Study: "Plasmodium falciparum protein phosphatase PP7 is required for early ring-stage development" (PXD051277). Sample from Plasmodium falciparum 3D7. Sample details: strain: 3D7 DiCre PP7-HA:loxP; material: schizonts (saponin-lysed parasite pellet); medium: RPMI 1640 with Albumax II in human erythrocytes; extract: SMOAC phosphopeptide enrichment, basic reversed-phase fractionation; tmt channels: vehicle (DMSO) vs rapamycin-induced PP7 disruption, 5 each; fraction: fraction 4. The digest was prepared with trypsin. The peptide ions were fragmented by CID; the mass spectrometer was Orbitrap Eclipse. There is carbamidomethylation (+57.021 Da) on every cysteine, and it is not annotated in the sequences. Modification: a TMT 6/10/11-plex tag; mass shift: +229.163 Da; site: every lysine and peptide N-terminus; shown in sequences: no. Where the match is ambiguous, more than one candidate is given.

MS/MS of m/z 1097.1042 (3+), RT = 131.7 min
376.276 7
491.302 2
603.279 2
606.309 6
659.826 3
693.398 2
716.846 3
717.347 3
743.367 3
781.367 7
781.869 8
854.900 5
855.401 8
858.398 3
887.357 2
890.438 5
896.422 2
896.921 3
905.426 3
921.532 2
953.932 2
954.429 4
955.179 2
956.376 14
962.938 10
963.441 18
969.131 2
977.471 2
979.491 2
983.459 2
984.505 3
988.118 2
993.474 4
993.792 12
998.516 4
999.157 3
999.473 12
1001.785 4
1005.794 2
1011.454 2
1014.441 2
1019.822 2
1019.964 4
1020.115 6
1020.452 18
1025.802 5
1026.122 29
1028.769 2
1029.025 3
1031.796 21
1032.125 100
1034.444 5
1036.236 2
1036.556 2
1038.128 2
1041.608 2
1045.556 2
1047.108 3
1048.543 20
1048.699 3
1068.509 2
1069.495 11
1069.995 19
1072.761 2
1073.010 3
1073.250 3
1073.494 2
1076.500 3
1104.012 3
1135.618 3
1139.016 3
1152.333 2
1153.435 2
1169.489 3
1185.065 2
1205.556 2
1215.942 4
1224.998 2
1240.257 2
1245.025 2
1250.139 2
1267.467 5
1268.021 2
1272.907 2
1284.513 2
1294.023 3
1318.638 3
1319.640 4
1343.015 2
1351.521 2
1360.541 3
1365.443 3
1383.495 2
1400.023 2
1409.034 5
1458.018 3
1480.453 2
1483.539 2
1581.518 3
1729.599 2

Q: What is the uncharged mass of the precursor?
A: 3288.291 Da, obtained as 3 × (m/z − 1.00728).

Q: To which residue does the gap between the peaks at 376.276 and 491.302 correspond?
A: Peak-to-peak difference 115.026; matches aspartate (D), residue mass 115.027.

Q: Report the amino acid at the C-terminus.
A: Lysine, written K.

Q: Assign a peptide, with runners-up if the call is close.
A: NFDHFSNNLNEFTDNVS[+79.9663]S[+79.9663]CS[+79.9663]DK
Estimated probability: 99%

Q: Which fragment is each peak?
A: y1 at 376.28, y2 at 491.30, y6 at 1152.33, y8 at 1365.44, y10 at 1581.52, b3 at 606.31, b4 at 743.37, b5 at 890.44, b6 at 977.47, b8 at 1205.56, b8 2+ at 603.28, b9 at 1318.64, b9 2+ at 659.83, b10 2+ at 716.85, b11 2+ at 781.37, b12 2+ at 854.90, b13 2+ at 905.43, b14 2+ at 962.94, b15 2+ at 1019.96, b16 2+ at 1069.50, y5-H3PO4 at 887.36, y8-H3PO4 at 1267.47, y10-H3PO4 at 1483.54, y18-H3PO4 2+ at 1225.00, b7-H2O at 1073.49, b13-H2O 2+ at 896.42, b14-H2O 2+ at 953.93, b14-NH3 2+ at 954.43, b15-NH3 2+ at 1011.45, b17-H3PO4 2+ at 1104.01, b10 2+ 13C at 717.35, b11 2+ 13C at 781.87, b12 2+ 13C at 855.40, b13-H2O 2+ 13C at 896.92, b14 2+ 13C at 963.44, b16 2+ 13C at 1070.00, b9 13C at 1319.64

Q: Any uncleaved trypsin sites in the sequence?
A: None were missed.

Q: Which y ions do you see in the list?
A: y1, y2, y6, y8 and y10.

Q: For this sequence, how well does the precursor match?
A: The expected m/z is 1097.1044, making the error -0.2 ppm.